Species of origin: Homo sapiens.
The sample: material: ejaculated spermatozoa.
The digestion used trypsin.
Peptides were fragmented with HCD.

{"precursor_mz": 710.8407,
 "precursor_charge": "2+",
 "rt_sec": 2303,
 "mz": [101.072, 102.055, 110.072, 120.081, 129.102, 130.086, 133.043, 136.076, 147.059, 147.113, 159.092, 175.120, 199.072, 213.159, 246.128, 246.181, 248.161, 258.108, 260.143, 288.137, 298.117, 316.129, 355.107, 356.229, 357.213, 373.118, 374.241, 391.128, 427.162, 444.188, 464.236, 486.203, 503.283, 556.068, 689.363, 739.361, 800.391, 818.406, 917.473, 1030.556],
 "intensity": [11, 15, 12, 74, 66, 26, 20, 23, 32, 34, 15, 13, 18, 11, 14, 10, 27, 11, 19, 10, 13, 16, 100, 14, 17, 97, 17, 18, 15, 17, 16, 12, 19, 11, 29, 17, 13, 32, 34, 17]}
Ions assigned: {"imm Q": 101.072, "imm E": 102.055, "y1-H2O": 129.102, "y1-NH3": 130.086, "y1": 147.113, "imm W": 159.092, "y2": 246.181, "y3-H2O": 356.229, "y3-NH3": 357.213, "b3-H2O": 373.118, "y3": 374.241, "b3": 391.128, "internal WEQ": 444.188, "b4-H2O": 486.203, "y4": 503.283, "y5": 689.363, "y6-H2O": 800.391, "y6": 818.406, "y7": 917.473, "y8": 1030.556}
Candidates:
1. (+43.01)-ESMLVEWEQVK (99%)
Chemical formula: C62H97N15O21S
Precursor error: -2.5 ppm
Bonds covered: 8 of 10
Protein: Nuclear pore complex protein Nup93 (NUP93, Q8N1F7)
Observed mass: 1419.667 Da